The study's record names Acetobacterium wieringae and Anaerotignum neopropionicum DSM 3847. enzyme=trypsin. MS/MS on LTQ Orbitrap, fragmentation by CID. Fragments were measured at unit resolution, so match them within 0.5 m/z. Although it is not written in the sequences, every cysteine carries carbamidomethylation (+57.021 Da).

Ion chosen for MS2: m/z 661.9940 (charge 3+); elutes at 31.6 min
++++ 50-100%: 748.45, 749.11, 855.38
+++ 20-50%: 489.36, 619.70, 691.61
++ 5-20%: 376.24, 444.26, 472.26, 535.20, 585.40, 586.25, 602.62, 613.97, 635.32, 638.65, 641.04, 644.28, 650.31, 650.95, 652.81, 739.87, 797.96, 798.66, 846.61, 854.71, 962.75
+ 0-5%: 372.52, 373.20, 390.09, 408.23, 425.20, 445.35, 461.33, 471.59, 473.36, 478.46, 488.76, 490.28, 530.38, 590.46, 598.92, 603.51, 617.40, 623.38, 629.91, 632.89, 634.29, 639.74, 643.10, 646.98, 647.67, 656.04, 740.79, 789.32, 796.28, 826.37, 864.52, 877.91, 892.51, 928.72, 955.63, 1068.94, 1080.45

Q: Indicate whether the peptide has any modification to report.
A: Yes, as follows: oxidation on M3.

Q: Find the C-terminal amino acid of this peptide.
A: That is arginine (R).

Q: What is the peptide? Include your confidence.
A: AGM(ox)NVNANQLESHLLSGGR
Posterior probability: 99%
Not ruled out: -

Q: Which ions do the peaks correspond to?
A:
mz,ion
376.24,y4
472.26,b5-NH3 or y5-NH3
478.46,y9++
489.36,y5 or b5
602.62,y6
619.70,y17+++
691.61,y13++
748.45,b14++ or y14++
797.96,y15++
855.38,y16++
928.72,y17++
955.63,y9